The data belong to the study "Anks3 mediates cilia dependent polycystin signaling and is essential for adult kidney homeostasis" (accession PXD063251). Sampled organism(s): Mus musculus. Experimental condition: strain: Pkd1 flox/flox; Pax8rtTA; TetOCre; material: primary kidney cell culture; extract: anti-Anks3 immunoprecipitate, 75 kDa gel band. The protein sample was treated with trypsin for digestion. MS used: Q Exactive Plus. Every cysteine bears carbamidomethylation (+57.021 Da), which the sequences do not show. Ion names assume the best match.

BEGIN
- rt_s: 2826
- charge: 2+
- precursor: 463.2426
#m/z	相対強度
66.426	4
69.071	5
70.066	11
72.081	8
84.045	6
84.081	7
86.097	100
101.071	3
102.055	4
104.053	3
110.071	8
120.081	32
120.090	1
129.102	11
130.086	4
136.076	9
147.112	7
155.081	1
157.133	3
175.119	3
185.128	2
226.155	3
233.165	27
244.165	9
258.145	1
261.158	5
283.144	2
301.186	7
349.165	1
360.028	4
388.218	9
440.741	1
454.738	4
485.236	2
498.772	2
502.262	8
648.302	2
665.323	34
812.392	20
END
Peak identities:
immonium L/I	86.097
y6	665.323
immonium F	120.081
a2	233.165
y7	812.392
y1-H2O	129.102
immonium P	70.066
y4	388.218
y2	244.165
immonium Y	136.076
y5	502.262
y3	301.186
immonium K-NH3	84.081
y1	147.112
b2	261.158
y1-NH3	130.086
y2-H2O	226.155
y5-NH3	485.236
y6-NH3	648.302
internal GP	155.081
Sequences that fit:
- IFYNSGPK (almost certain)
Theoretical neutral mass: 924.4705 Da; Precursor error: +0.1 ppm; Explained intensity: 83%; Cleavages seen: 7 of 7; Precursor neutral mass: 924.471 Da; Residues the ladder does not order: none